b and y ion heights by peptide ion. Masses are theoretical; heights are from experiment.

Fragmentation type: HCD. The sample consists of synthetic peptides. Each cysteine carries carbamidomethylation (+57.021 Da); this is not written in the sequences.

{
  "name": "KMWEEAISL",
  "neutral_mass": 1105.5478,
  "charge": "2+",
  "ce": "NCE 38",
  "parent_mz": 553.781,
  "mass_to_charge": [132.102, 219.134, 260.143, 288.136, 446.222, 575.265, 704.307, 775.344, 888.428],
  "int": [820, 1000, 40, 30, 80, 90, 150, 390, 70],
  "ann": ["y1", "y2", "b2", "b4 2+", "b3", "b4", "b5", "b6", "b7"]
}

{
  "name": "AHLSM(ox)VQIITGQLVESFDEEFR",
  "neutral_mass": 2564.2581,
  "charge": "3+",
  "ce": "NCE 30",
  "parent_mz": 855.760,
  "mass_to_charge": [175.119, 209.103, 322.187, 392.195, 448.737, 451.230, 505.279, 555.802, 580.273, 648.342, 655.323, 695.299, 704.884, 783.382, 842.368, 896.466, 929.400, 1009.550, 1058.443, 1110.598, 1157.511, 1270.595, 1295.678, 1455.675, 1556.723],
  "int": [200, 160, 280, 200, 180, 30, 60, 310, 230, 180, 170, 210, 160, 410, 230, 540, 730, 420, 1000, 100, 780, 230, 220, 60, 50],
  "ann": ["y1", "b2", "y2", "b7 2+", "b8 2+", "y3", "b9 2+", "b10 2+", "y4", "b12 2+", "b6", "y5", "b13 2+", "b7", "y6", "b8", "y7", "b9", "y8", "b10", "y9", "y10", "b12", "y12", "y13"]
}

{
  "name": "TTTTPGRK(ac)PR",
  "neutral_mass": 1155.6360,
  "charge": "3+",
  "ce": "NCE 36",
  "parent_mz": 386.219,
  "mass_to_charge": [175.119, 203.103, 272.172, 328.204, 376.730, 427.254, 442.277, 477.778, 528.301, 655.400, 752.453],
  "int": [140, 270, 200, 90, 1000, 250, 120, 650, 260, 30, 100],
  "ann": ["y1", "b2", "y2", "y5 2+", "y6 2+", "y7 2+", "y3", "y8 2+", "y9 2+", "y5", "y6"]
}

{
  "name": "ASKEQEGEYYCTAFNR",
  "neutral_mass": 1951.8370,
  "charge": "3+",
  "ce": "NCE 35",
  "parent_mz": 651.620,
  "mass_to_charge": [159.076, 175.119, 287.171, 289.162, 416.214, 436.230, 507.267, 544.273, 608.315, 673.315, 730.337, 768.346, 859.379, 931.409, 1022.443, 1094.472],
  "int": [50, 217, 33, 83, 50, 300, 500, 50, 833, 67, 67, 1000, 200, 417, 133, 133],
  "ann": ["b2", "y1", "b3", "y2", "b4", "y3", "y4", "b5", "y5", "b6", "b7", "y6", "b8", "y7", "b9", "y8"]
}

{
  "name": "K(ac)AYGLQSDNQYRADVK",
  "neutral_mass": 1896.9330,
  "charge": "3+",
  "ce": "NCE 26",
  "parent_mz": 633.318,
  "mass_to_charge": [147.113, 242.150, 246.181, 405.213, 462.235, 497.259, 575.319, 598.289, 662.318, 718.860, 747.371, 826.887, 828.902, 864.421, 993.511],
  "int": [60, 210, 240, 110, 20, 50, 10, 70, 120, 70, 340, 210, 1000, 250, 20],
  "ann": ["y1", "b2", "y2", "b3", "b4", "y8 2+", "b5", "y10 2+", "y11 2+", "y12 2+", "y13 2+", "b14 2+", "y14 2+", "y15 2+", "y8"]
}

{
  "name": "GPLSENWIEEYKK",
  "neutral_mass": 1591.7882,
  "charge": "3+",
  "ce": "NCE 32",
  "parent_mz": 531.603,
  "mass_to_charge": [147.113, 155.081, 268.166, 275.208, 355.198, 405.224, 438.271, 484.240, 498.263, 555.285, 567.314, 598.283, 619.806, 663.322, 696.356, 719.864, 784.362, 809.440, 995.520, 1109.563, 1238.605, 1325.637],
  "int": [160, 680, 100, 160, 40, 50, 220, 10, 50, 110, 190, 70, 80, 420, 1000, 240, 80, 500, 200, 170, 40, 60],
  "ann": ["y1", "b2", "b3", "y2", "b4", "y6 2+", "y3", "b5", "y7 2+", "y8 2+", "y4", "b6", "y9 2+", "y10 2+", "y5", "y11 2+", "b7", "y6", "y7", "y8", "y9", "y10"]
}